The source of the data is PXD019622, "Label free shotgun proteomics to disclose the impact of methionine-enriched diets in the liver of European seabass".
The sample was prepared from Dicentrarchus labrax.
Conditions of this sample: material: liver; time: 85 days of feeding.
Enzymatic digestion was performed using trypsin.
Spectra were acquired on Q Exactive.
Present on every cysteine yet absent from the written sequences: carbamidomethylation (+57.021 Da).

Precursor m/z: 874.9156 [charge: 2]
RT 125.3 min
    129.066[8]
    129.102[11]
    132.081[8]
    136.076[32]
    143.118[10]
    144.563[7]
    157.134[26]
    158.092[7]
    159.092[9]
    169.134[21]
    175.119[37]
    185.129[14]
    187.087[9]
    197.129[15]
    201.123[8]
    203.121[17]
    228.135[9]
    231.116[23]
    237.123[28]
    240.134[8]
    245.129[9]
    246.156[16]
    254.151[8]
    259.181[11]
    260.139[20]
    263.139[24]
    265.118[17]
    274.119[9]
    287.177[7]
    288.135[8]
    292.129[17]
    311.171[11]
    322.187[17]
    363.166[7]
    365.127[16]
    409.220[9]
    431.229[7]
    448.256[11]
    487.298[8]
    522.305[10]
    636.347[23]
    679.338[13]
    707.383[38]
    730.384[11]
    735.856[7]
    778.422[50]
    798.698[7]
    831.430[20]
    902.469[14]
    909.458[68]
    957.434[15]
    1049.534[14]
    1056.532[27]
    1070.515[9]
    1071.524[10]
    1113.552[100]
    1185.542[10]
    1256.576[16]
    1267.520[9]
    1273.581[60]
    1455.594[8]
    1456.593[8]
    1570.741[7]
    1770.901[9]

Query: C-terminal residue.
Arginine (R)

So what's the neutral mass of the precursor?
First m/z − 1.00728, then × 2: 1747.817 Da.

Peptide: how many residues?
16 residues long.

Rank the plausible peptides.
ALSGFCGFMAANLYAR (0.99)

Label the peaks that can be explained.
136.076 is imm. Y | 157.134 is a2 | 158.092 is y1-NH3 | 175.119 is y1 | 185.129 is b2 | 201.123 is int. LS | 228.135 is int. NL | 246.156 is y2 | 254.151 is b3-H2O | 274.119 is int. SGF-H2O | 292.129 is int. SGF | 311.171 is b4-H2O | 365.127 is int. GFC | 409.220 is y3 | 522.305 is y4 | 636.347 is y5 | 707.383 is y6 | 778.422 is y7 | 909.458 is y8 | 1056.532 is y9 | 1113.552 is y10 | 1273.581 is y11

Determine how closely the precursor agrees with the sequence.
Against the calculated m/z of 874.9160, the error is -0.4 ppm.

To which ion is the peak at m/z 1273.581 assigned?
That peak, m/z 1273.581, is y11: the last 11 residues (CGFMAANLYAR), charge 1+.

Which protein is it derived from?
Coatomer subunit beta (copb1, A0A8C4H7M8), residues 883 to 898.